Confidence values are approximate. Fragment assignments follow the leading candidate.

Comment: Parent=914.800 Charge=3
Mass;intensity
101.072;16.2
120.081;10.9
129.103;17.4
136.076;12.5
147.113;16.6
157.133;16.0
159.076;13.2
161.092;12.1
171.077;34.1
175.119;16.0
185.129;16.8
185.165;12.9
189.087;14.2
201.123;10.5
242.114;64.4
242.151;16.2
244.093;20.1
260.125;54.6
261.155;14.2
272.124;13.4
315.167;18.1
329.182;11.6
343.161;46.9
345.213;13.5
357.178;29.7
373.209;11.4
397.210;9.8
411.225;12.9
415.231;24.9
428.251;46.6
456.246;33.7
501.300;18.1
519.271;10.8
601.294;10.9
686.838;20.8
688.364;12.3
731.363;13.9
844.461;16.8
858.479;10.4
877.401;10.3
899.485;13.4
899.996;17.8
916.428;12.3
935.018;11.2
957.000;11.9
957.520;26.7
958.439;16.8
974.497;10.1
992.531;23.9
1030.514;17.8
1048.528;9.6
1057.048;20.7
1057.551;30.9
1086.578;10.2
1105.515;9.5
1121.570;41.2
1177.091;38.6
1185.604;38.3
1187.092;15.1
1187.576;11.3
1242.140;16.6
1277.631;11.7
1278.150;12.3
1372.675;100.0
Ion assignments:
y1 +K 147.113
y2 +N 261.155
y6 731.363
y7 +L 844.461
y8 +L 957.520
y15^2+ 899.485
y16^2+ +D 957.000
y17^2+ +A 992.531
y18^2+ +E 1057.048
y19^2+ +E 1121.570
y20^2+ +Q 1185.604
y21^2+ +L 1242.140
b2 +TS 189.087
b3 +A 260.125
b4 +L 373.209
y1-18 129.103
y6-18^2+ 357.178
y18-17^2+ 1048.528
y20-17^2+ 1177.091
b2-18 171.077
b3-18 242.114
a2 161.092
a4 345.213
internal-SIQ 329.182
internal-EVN 343.161
imm Q 101.072
y18^2+ iso1 1057.551
Potential peptides:
  TSALQEEADSIQRNELLLNQEVNK (0.98)
Calculated monoisotopic mass: 2741.3832 Da | Matched intensity: 50% | Measured neutral mass: 2741.378 Da

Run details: Species of origin: Homo sapiens. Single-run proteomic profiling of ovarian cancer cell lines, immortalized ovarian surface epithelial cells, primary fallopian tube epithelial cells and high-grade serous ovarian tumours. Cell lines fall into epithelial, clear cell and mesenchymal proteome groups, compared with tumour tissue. Experimental condition: material: cell line; strain: SKOV3IP1. Protein digestion was performed with trypsin. Fragment ions were generated by HCD.